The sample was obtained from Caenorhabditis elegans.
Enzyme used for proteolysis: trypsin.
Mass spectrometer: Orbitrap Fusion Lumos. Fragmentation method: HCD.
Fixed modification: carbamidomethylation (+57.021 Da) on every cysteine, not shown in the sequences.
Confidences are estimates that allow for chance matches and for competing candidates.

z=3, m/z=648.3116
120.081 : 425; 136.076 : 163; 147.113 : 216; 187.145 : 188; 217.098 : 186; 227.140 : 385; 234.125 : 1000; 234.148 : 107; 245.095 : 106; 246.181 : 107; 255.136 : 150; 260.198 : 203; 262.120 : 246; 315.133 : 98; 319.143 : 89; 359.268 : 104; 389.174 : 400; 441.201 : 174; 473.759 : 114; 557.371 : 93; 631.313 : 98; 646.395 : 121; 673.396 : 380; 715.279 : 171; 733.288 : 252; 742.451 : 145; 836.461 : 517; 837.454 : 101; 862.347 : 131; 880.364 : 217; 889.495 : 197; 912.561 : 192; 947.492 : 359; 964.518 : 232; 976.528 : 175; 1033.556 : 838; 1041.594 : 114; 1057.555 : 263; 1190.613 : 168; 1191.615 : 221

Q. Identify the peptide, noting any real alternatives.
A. QCLSEDFVQYGEQVLK
Confidence in the match: high

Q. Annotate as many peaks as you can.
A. 120.081: F immonium, 136.076: Y immonium, 147.113: y1, 260.198: y2, 315.133: GEQ internal, 359.268: y3, 473.759: y8-H2O++, 673.396: y6, 715.279: b6-H2O, 733.288: b6, 836.461: y7, 862.347: b7-H2O, 880.364: b7, 947.492: y8-NH3, 964.518: y8

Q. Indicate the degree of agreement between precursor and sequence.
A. We calculate m/z 648.3120, so the error is -0.6 ppm.

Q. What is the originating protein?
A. Serine hydroxymethyltransferase (mel-32, P50432), residues 343 to 358.